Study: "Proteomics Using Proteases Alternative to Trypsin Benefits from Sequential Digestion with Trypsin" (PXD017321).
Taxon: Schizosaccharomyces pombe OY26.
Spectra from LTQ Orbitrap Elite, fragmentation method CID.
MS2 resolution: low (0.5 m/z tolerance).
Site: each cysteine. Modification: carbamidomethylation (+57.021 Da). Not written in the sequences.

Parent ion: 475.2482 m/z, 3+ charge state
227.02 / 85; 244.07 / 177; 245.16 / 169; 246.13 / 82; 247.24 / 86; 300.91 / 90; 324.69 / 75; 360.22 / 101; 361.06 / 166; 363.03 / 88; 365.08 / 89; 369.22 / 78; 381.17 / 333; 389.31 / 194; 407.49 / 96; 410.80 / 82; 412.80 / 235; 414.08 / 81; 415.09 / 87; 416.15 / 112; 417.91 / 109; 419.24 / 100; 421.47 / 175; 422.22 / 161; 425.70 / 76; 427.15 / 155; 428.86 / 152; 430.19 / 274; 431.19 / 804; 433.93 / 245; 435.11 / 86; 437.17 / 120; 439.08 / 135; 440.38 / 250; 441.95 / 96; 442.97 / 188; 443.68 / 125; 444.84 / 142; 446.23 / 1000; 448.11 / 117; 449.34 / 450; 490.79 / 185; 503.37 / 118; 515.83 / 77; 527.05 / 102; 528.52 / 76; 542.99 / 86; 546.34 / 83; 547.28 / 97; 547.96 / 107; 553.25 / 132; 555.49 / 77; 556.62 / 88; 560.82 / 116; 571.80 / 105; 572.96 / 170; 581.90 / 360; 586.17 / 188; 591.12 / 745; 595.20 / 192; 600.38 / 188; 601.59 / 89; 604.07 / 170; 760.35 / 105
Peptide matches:
- DQSLHRSPPSTKA | confident
Modified residues: none
Chemical formula: C59H98N20O21
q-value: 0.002
Species: Schizosaccharomyces pombe
Residues the ladder does not order: D1-Q2, R6-S7, P9-T11, K12-A13
Peak annotations:
ion	m/z
y5	503.37
y6	600.38
y6++	300.91
y8++	422.22
y9++	490.79
y10++	547.28
y11++	591.12
b2	244.07
b7++	412.80
b11++	604.07
y11-H2O++	581.90
b10++ or a5	553.25